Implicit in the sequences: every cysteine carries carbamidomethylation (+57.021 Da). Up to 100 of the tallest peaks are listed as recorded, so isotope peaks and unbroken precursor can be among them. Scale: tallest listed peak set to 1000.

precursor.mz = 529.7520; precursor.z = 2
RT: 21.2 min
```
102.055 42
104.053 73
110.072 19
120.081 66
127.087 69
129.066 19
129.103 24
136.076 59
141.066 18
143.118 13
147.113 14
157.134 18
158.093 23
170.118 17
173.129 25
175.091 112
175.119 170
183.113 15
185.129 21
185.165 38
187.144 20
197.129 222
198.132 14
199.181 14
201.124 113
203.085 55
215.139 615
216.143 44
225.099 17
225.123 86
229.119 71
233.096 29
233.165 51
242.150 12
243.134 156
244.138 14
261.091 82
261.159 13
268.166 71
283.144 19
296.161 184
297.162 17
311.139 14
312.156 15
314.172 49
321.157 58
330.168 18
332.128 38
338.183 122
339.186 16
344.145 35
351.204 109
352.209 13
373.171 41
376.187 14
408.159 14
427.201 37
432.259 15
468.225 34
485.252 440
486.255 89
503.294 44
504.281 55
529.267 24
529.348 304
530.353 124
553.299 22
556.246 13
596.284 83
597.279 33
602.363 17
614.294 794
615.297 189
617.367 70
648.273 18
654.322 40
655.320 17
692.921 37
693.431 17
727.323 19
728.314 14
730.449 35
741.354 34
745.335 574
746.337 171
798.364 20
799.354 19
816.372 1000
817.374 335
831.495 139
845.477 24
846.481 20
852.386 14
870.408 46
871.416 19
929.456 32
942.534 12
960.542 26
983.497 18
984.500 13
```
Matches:
1. ELAMEFYR (very strong, 99%)
Chemical formula: C48H71N11O14S; Share of listed intensity explained: 72%; Bonds covered: 7 of 7; Organism: Vibrio cholerae; Measured neutral mass: 1057.489 Da
Peak identities:
102.06  a1
104.05  M immonium
120.08  F immonium
136.08  Y immonium
157.13  internal-LA-CO
158.09  y1-NH3
175.09  internal-AM-CO
175.12  y1
185.13  internal-LA
203.09  internal-AM
215.14  a2
216.14  a2 iso1
225.12  b2-H2O
233.10  internal-ME-CO
243.13  b2
244.14  b2 iso1
261.09  internal-ME
283.14  internal-FY-CO
296.16  b3-H2O
297.16  b3-H2O iso1
311.14  internal-FY
314.17  b3
321.16  y2-NH3
332.13  internal-AME
338.18  y2
339.19  y2 iso1
373.17  y5++
408.16  internal-MEF
427.20  b4-H2O
468.23  y3-NH3
485.25  y3
486.26  y3 iso1
556.25  b5-H2O
596.28  y4-H2O
614.29  y4
615.30  y4 iso1
727.32  y5-H2O
728.31  y5-NH3
745.34  y5
746.34  y5 iso1
798.36  y6-H2O
816.37  y6
817.37  y6 iso1
929.46  y7

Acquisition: In terms of species, the sample is from Vibrio cholerae O1 biovar El Tor str. N16961. Recorded for this sample: strain: N16961; material: membrane fraction; fraction: gel band 10. Digestion of the proteins employed trypsin. For these measurements the instrument was Orbitrap Fusion Lumos.